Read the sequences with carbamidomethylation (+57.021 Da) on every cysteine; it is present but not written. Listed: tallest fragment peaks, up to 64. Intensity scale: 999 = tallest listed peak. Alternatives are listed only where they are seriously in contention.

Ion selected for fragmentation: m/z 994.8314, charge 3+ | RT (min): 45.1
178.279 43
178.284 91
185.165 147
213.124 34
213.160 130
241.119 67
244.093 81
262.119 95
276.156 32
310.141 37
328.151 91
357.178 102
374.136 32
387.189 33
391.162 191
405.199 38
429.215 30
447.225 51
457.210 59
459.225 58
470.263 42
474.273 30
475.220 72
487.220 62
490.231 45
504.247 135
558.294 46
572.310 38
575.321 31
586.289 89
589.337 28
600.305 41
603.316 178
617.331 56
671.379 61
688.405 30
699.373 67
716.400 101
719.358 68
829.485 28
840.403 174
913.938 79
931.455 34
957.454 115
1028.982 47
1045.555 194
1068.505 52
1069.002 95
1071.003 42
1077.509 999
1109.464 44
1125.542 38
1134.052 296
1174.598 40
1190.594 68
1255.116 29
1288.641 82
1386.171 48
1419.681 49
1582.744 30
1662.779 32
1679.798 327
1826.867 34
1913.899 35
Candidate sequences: {"LIFNEILPESFPYMNEPTKSNIEEK": "almost certain"}
Modifications: none | Chemical formula: C136H208N30O43S | Monoisotopic mass: 2981.4732 Da | Share of listed intensity explained: 37% | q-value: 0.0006
Marked peaks:
m/z 276.16: y2
m/z 405.20: y3
m/z 719.36: y6
m/z 1045.56: y9
m/z 1174.60: y10
m/z 1288.64: y11
m/z 1419.68: y12
m/z 1582.74: y13
m/z 1679.80: y14
m/z 840.40: y14(2+)
m/z 1826.87: y15
m/z 913.94: y15(2+)
m/z 1913.90: y16
m/z 957.45: y16(2+)
m/z 617.33: b5
m/z 387.19: y3-H2O
m/z 1662.78: y14-NH3
m/z 600.31: b5-NH3
m/z 589.34: a5
m/z 310.14: int. EPT-H2O
m/z 328.15: int. EPT
m/z 357.18: int. NEI
m/z 391.16: int. FNE
m/z 470.26: int. NEIL
m/z 504.25: int. IFNE

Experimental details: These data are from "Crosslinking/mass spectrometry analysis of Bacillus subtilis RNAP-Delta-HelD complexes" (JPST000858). Sample details: organism: Bacillus subtilis; material: purified RNA polymerase complex; genotype: RNAP from helD and rpoE (delta) deletion strain; treatment: delta and HelD added; extract: SEC-enriched crosslinked peptides; fraction: SEC fraction 5. Proteolysis was carried out with trypsin. Data were collected on Orbitrap Fusion Lumos.